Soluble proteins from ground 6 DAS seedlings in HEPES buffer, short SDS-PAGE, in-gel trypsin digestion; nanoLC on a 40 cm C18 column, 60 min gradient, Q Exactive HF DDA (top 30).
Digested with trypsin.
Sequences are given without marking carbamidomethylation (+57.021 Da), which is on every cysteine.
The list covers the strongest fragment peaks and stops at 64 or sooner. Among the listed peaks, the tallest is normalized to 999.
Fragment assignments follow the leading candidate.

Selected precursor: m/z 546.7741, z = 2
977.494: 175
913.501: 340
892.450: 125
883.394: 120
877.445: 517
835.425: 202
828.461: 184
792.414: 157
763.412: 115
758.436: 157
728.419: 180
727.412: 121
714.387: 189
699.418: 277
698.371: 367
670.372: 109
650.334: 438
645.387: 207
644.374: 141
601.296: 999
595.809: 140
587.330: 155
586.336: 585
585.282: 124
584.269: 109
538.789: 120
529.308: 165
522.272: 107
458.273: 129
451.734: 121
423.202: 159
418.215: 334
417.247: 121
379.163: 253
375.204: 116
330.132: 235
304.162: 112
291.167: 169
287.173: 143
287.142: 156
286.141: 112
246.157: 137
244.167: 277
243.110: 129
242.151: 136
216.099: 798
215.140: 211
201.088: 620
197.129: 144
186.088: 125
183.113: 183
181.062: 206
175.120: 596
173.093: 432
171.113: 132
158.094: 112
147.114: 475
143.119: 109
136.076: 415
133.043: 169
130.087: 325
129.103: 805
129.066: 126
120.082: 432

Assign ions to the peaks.
| m/z | ion |
|---|---|
| 175.120 | y1 |
| 423.202 | y3 |
| 522.272 | y4 |
| 650.334 | y6 |
| 763.412 | y7 |
| 892.450 | y8 |
| 201.088 | b2 |
| 330.132 | b3 |
| 158.094 | y1-NH3 |
| 458.273 | y4-CH4SO |
| 529.308 | y5-CH4SO |
| 586.336 | y6-CH4SO |
| 699.418 | y7-CH4SO |
| 828.461 | y8-CH4SO |
| 173.093 | a2 |

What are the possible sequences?
AEELGAVTM(+15.99)R [near certain]

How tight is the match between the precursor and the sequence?
We calculate m/z 546.7713, so the error is +5.1 ppm.

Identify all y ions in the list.
y1, y3, y4, y6, y7 and y8.